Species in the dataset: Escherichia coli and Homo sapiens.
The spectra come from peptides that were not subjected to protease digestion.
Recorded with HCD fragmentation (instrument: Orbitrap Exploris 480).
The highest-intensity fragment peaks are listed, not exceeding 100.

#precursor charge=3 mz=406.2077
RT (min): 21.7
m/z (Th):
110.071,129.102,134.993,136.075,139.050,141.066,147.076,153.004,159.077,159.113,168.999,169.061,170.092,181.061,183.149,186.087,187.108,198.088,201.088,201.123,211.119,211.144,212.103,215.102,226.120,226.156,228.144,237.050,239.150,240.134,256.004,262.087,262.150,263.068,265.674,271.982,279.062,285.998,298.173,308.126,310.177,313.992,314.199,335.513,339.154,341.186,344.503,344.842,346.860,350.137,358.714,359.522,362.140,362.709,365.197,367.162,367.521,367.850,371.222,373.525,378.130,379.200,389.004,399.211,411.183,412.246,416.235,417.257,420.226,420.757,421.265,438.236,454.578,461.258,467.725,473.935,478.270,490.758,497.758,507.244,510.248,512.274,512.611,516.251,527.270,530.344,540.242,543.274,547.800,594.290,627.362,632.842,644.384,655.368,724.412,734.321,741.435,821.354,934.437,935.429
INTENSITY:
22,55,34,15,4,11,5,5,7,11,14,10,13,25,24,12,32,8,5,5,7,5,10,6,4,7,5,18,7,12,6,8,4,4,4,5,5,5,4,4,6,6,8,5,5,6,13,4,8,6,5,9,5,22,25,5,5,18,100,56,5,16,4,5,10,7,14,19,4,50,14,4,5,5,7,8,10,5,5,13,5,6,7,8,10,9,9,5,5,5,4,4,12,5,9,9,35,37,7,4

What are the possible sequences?
#1 NM[Oxidation]DVPNIKRN	99%

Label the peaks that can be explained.
417.26 y3
530.34 y4
265.67 y4(2+)
644.38 y5
741.44 y6
371.22 y6(2+)
420.76 y7(2+)
478.27 y8(2+)
262.09 b2
627.36 y5-NH3
724.41 y6-NH3
362.71 y6-NH3(2+)
412.25 y7-NH3(2+)
543.27 y9-NH3(2+)
198.09 b2-CH4SO
362.14 internal M[Oxidation]DV

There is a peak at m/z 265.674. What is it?
At m/z 265.674 the ion is y4(2+), which denotes the last 4 residues (IKRN), charge 2+.

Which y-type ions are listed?
y3, y4, y5, y6, y7 and y8.

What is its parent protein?
Eukaryotic translation initiation factor 5A-1 (EIF5A, P63241, Homo sapiens), residues 78 to 87; number of other genes with the same peptide: 2.

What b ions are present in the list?
b2.